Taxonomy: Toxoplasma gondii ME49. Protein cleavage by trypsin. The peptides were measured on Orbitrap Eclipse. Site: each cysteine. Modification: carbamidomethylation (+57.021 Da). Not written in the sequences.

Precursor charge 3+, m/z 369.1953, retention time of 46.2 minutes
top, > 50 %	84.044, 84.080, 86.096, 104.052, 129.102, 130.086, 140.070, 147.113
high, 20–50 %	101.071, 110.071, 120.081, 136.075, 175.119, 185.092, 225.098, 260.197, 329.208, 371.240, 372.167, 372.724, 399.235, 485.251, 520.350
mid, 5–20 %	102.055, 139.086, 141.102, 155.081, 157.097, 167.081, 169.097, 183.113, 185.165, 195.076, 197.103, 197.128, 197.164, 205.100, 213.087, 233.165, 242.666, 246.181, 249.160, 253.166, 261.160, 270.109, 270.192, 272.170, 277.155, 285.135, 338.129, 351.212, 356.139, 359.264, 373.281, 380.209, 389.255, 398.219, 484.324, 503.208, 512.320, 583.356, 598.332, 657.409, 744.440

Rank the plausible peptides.
ETMSHFLLK
Match probability: 99%

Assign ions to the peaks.
84.044 imm. E-18, 84.080 imm. K-17, 86.096 imm. L/I, 102.055 a1, 104.052 imm. M, 110.071 imm. H, 120.081 imm. F, 129.102 y1-18, 130.086 y1-17, 147.113 y1, 213.087 b2-18, 260.197 y2, 329.208 y5^2, 338.129 int. MSH-18, 356.139 int. MSH, 372.167 int. SHF, 372.724 y6^2, 373.281 y3, 398.219 int. HFL, 485.251 int. SHFL, 503.208 int. MSHF, 520.350 y4, 657.409 y5, 744.440 y6
Probably mixed in: LREIAYLVK [z=3] - 246.181 y2, 270.192 b2, 359.264 y3, 399.235 b3, 512.320 b4, 583.356 b5